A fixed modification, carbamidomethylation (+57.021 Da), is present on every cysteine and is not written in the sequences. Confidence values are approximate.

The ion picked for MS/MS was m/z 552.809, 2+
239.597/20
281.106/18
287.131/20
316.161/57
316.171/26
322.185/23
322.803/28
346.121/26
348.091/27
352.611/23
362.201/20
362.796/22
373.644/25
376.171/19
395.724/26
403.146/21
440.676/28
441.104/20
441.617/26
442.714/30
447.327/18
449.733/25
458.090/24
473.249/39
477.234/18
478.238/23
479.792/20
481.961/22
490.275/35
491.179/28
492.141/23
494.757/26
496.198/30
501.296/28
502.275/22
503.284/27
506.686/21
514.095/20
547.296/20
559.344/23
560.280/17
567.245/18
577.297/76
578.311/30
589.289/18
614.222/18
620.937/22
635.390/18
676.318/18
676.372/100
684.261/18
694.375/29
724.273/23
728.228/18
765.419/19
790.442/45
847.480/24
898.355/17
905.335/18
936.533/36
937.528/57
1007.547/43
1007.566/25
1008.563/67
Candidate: PAFLVSPAFR (almost certain)
Modified residues: none | Chemical formula: C54H81N13O12 | Share of listed intensity explained: 26% | Bonds covered: 7 of 9 | Peptide ends: one end was not made by the enzyme
Peak identities:
316.161	b3
322.185	y2
473.249	y4-NH3
490.275	y4
560.280	y5-NH3
577.297	y5
676.372	y6
694.375	b7-H2O
765.419	b8-H2O
936.533	y8
1007.566	y9

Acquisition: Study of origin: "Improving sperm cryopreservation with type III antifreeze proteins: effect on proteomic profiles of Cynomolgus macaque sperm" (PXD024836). Conditions of this sample: organism: Macaca fascicularis; material: sperm. The proteins were cleaved with trypsin. Run on timsTOF Pro.